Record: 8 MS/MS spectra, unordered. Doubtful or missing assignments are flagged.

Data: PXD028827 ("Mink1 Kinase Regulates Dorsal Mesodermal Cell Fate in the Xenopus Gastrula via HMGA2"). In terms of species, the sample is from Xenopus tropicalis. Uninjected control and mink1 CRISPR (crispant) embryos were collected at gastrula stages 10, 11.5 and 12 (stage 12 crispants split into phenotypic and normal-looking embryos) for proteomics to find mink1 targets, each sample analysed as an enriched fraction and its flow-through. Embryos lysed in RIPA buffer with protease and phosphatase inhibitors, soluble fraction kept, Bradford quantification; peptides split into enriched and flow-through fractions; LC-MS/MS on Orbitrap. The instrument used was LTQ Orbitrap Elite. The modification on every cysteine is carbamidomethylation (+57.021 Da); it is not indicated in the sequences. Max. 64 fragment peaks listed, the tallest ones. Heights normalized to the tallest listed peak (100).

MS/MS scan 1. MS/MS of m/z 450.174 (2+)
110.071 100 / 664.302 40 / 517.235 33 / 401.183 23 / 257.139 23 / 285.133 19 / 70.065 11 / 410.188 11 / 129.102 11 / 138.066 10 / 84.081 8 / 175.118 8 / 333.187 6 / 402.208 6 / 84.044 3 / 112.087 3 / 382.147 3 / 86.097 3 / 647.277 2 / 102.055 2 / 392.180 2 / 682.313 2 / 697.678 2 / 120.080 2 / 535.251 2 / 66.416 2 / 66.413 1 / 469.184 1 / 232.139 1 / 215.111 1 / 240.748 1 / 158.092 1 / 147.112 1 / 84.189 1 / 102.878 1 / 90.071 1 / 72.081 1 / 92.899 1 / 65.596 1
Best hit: HFDS(ph)TGR
Confidence: confident, 99%
Other candidates: -
Theoretical neutral mass: 898.3334 Da
Order not shown by the fragments: H1-F2, D3-S4
Peak identities: immonium H 110.071; immonium R-NH3 112.087; immonium F 120.080; y1-NH3 158.092; y1 175.118; y2-NH3 215.111; y2 232.139; a2 257.139; b2 285.133; y3 333.187; b3-H2O 382.147; prec-H3PO4 2+ 401.183; y4-H3PO4 402.208; b4-H3PO4 469.184; y5-H3PO4 517.235; y6-H3PO4 664.302

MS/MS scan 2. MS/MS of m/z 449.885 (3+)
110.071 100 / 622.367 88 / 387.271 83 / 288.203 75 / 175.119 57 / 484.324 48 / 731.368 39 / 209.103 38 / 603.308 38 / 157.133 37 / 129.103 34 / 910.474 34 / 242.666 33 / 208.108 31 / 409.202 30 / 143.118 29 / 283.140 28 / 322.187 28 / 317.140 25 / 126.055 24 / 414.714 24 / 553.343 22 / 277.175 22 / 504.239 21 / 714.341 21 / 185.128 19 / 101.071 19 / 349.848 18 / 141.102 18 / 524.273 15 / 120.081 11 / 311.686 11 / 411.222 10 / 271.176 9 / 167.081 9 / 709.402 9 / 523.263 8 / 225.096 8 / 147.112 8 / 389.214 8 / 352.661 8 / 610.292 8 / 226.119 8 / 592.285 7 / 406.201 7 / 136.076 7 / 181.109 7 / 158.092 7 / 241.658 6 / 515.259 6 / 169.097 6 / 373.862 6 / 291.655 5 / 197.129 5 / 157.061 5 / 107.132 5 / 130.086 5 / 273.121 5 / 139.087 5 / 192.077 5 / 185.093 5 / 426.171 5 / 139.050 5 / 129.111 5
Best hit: LAHSNSSS(ph)PVIR
Confidence: fairly confident, 95%
Other candidates: -
Theoretical neutral mass: 1346.6344 Da
Order not shown by the fragments: L1-A2, S4-N5, S7-S8
Peak identities: immonium H 110.071; immonium R 129.111; a2 157.133; y1-NH3 158.092; y1 175.119; int(AH-CO) 181.109; b2 185.128; int(PV) 197.129; int(AH) 209.103; int(HS) 225.096; y4 2+ 242.666; y2-NH3 271.176; y5-H3PO4 2+ 277.175; y2 288.203; b3 322.187; y3 387.271; int(HSNS) 426.171; y4 484.324; b5 523.263; y5-H3PO4 553.343; b6-H2O 592.285; b6 610.292

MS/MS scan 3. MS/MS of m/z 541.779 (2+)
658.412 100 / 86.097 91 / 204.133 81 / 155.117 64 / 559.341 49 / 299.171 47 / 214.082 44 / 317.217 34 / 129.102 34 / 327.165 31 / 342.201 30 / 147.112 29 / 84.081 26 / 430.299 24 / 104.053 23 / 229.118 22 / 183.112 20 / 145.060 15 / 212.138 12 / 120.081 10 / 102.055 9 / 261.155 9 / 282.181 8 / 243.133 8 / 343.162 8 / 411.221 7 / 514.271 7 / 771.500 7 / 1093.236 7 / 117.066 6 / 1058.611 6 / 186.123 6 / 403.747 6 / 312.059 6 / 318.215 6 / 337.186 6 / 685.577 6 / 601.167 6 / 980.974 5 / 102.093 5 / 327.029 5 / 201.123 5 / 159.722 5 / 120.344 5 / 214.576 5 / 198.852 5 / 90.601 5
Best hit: SGS(ph)IVELIGK
Confidence: fairly confident, 90%
Other candidates: S(ph)GSIVELIGK, doubtful, 5%
These differ only in where the modification sits.
Theoretical neutral mass: 1081.5420 Da
Order not shown by the fragments: S1-G2
Peak identities for the leading candidate: immonium K-NH3 84.081; immonium L/I 86.097; immonium E 102.055; a2 117.066; y1-H2O 129.102; b2 145.060; y1 147.112; y2-H2O 186.123; int(VE-CO) 201.123; y2 204.133; b3-H3PO4 214.082; int(VE) 229.118; int(EL) 243.133; b3 312.059; y3 317.217; y3 iso1 318.215; b4-H3PO4 327.165; int(IVE) 342.201; y4 430.299; y5 559.341; y6 658.412; y7 771.500

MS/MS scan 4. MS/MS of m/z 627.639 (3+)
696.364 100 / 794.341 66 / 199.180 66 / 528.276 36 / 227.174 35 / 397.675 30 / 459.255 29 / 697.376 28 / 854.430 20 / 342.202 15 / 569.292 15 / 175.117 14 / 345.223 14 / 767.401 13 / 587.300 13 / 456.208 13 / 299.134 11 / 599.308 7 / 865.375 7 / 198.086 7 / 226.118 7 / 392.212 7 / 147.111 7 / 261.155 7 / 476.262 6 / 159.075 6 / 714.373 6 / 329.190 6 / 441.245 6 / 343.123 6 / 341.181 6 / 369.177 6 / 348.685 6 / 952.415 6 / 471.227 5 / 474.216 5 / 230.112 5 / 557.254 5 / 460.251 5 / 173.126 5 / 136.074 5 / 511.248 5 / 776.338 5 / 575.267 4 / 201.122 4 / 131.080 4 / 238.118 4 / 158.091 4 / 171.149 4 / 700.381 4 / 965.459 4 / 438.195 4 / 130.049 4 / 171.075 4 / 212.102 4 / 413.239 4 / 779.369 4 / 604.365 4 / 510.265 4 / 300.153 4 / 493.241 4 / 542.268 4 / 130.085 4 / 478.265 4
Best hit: ILDASSLTQSAPAS(ph)PTNK
Confidence: confident, 98%
Other candidates: -
Theoretical neutral mass: 1879.8928 Da
Order not shown by the fragments: T8-Q9, P12-S14, P15-T16
Peak identities: y1-NH3 130.085; y2 2+ 131.080; y1 147.111; int(AS) 159.075; int(SL-CO) 173.126; a2 199.180; int(SL) 201.122; int(TQ-H2O) 212.102; b2 227.174; int(TQ) 230.112; y2 261.155; int(LDA) 300.153; b3 342.202; y7-H3PO4 2+ 348.685; y7 2+ 397.675; b4 413.239; y4-H2O 441.245; y4 459.255; y4 iso1 460.251; y5-H3PO4 528.276; y11-H3PO4 2+ 542.268; b6-H2O 569.292; b6 587.300; y6-H3PO4 599.308; y7-H3PO4 696.364; y7-H3PO4 iso1 697.376; b7 700.381; y8-H3PO4 767.401; y7-H2O 776.338; y7 794.341; y9-H3PO4 854.430; y8 865.375; y9 952.415

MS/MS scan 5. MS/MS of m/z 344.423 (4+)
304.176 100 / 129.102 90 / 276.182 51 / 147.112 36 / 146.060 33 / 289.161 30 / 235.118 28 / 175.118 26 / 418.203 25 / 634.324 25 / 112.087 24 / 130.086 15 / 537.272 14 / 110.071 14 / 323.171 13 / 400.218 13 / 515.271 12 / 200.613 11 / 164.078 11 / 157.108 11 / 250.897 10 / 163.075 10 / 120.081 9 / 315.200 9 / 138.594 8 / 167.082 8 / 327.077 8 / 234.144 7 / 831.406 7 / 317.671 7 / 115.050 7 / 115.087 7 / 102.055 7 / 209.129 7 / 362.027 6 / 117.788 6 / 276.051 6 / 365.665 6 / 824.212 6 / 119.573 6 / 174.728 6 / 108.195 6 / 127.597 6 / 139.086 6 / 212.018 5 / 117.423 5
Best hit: RFPNKPHS(ph)PSK
Confidence: fairly confident, 95%
Other candidates: -
Theoretical neutral mass: 1373.6605 Da
Order not shown by the fragments: R1-F2, P3-N4, K5-P9
Peak identities: immonium H 110.071; immonium R-NH3 112.087; immonium F 120.081; y1-H2O 129.102; y1-NH3 130.086; y1 147.112; y4-H3PO4 2+ 200.613; y2 234.144; int(PH) 235.118; a2 276.182; b2 304.176; y6-H3PO4 2+ 317.671; y4-H3PO4 400.218; b4 515.271; y5-H3PO4 537.272; y6-H3PO4 634.324

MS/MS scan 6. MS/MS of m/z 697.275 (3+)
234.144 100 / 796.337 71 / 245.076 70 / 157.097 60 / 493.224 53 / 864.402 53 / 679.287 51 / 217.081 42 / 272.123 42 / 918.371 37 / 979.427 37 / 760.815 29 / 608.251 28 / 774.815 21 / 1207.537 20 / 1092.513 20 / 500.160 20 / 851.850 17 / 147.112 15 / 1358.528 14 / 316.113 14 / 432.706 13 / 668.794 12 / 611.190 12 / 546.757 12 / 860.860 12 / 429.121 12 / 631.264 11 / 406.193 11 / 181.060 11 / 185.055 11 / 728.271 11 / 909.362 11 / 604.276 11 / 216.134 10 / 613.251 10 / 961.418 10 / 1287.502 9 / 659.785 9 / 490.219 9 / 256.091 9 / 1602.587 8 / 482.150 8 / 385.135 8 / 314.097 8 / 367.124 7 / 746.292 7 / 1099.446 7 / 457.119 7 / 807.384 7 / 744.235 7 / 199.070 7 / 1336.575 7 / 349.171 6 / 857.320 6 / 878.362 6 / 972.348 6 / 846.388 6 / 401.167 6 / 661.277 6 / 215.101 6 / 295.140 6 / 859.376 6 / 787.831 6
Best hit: GVDEAS(ph)DEDLDGKADSGDSK
Confidence: confident, 99%
Other candidates: -
Theoretical neutral mass: 2088.8008 Da
Order not shown by the fragments: G1-V2, A5-D7
Peak identities: y1 147.112; b2 157.097; int(VD) 215.101; y2-H2O 216.134; int(DE-CO) 217.081; y2 234.144; int(DE) 245.076; b3 272.123; int(DEA) 316.113; y3 349.171; b4 401.167; y4 406.193; y9 2+ 432.706; y10 2+ 490.219; y5 493.224; y11 2+ 546.757; y12 2+ 604.276; y6 608.251; y13-H2O 2+ 659.785; y7-H2O 661.277; y13 2+ 668.794; y7 679.287; y15-H3PO4 2+ 760.815; y16-H3PO4 2+ 796.337; y8 807.384; y9-H2O 846.388; y17-H3PO4 2+ 860.860; y9 864.402; y18-H3PO4 2+ 918.371; y10-H2O 961.418; b19 2+ 972.348; y10 979.427; y11 1092.513; y12 1207.537; y13 1336.575

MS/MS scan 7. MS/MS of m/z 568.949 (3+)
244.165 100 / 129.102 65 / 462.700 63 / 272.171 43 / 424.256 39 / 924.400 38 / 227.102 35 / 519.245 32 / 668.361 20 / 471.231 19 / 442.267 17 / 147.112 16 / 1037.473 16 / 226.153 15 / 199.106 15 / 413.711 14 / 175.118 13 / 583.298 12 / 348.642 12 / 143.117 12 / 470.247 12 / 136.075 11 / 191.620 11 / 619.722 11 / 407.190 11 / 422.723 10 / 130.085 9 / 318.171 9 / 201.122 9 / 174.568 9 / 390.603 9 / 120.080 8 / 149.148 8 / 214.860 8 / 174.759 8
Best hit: RRS(ph)SELDLPEPTPK
Confidence: tentative, 55%
Other candidates: RRSS(ph)ELDLPEPTPK, tentative, 45%
These differ only in where the modification sits.
Peak identities for the leading candidate: y1-H2O 129.102; y1-NH3 130.085; y1 147.112; b3-H3PO4 2+ 191.620; int(PT) 199.106; y2-H2O 226.153; int(PE) 227.102; y2 244.165; b5 2+ 348.642; b7-H3PO4 2+ 413.711; y4-H2O 424.256; y4 442.267; b7 2+ 462.700; b8-H3PO4 2+ 470.247; b8 2+ 519.245; b10-H3PO4 2+ 583.298; y6 668.361; b7 924.400; b8 1037.473

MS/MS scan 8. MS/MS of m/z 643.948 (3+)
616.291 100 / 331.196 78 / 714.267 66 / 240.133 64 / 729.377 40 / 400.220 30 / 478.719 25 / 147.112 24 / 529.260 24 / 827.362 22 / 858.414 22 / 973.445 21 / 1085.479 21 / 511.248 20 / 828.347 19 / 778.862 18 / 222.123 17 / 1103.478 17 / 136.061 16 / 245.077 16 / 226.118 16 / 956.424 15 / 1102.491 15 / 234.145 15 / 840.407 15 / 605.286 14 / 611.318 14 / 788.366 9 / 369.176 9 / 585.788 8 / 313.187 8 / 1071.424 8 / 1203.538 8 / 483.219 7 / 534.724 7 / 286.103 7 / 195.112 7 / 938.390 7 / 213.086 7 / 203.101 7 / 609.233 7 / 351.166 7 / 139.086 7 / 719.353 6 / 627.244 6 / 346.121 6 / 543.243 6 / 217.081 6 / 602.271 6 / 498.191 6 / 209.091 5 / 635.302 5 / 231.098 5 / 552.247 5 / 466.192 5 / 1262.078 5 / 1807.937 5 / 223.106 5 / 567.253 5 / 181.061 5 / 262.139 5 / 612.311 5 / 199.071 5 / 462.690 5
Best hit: EKENKTEDELSES(ph)PSK
Confidence: confident, 98%
Other candidates: -
Theoretical neutral mass: 1928.8252 Da
Protein's organism: Xenopus tropicalis
Order not shown by the fragments: E1-E7
Peak identities: y1 147.112; int(SE-H2O) 199.071; int(TE-CO) 203.101; int(TE-H2O) 213.086; int(SE) 217.081; int(TE) 231.098; y2 234.145; b2-H2O 240.133; int(ED) 245.077; y3-H2O 313.187; y3 331.196; int(TED) 346.121; b3-H2O 369.176; y4-H3PO4 400.220; y8 2+ 478.719; b4-H2O 483.219; y4 498.191; y5-H3PO4 529.260; b9-H2O 2+ 543.243; b9 2+ 552.247; y11-H3PO4 2+ 602.271; y5-H2O 609.233; b5-H2O 611.318; b5-NH3 612.311; y6-H3PO4 616.291; y5 627.244; y6 714.267; y7-H3PO4 729.377; y7 827.362; y14-NH3 2+ 828.347; y8-H3PO4 858.414; y8-H2O 938.390; y8 956.424; y9-H3PO4 973.445; y9 1071.424; b9-H2O 1085.479; y10-H3PO4 1102.491; b9 1103.478; y11-H3PO4 1203.538